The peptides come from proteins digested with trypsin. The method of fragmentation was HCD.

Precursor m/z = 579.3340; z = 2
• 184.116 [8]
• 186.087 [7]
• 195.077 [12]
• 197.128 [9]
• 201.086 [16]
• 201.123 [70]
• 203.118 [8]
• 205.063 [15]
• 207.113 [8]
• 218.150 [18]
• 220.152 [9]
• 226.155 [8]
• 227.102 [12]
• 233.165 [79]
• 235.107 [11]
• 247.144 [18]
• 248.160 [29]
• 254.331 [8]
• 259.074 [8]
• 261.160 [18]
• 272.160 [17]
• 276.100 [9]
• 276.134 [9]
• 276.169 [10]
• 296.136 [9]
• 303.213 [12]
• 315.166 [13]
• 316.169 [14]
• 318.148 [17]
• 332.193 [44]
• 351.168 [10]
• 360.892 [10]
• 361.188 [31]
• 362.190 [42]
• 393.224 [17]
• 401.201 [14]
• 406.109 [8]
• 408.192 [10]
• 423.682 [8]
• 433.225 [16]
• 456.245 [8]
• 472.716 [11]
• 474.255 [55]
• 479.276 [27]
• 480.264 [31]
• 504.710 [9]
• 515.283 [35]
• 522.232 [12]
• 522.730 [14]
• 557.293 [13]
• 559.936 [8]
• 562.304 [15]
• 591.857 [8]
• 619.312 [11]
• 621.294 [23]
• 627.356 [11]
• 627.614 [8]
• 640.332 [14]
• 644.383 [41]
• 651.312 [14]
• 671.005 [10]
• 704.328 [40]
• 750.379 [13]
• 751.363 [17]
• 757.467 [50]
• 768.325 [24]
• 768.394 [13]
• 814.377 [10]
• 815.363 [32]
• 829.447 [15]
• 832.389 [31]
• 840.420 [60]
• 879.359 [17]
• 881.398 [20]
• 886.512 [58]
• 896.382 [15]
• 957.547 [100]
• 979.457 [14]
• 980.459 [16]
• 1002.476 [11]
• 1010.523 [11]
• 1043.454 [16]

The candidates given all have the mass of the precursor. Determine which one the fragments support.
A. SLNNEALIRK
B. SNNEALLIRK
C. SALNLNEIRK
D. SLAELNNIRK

Answer: D
Matched fragment ions of the b and y series: 5 for A, 1 for B, 3 for C and 9 for D.

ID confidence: 99%
Ions assigned:
201.123 → b2
272.160 → b3
303.213 → y2
401.201 → b4
479.276 → y8^2
627.356 → y5-17
644.383 → y5
757.467 → y6
886.512 → y7
957.547 → y8
Likely also present: IFQM[Oxidation]M[Oxidation]PETK, charge 2, m/z 578.77; its peaks: y2 248.160, b2 261.160, y4 474.255, y5 621.294, y6 768.325, y7 896.382, y8 1043.454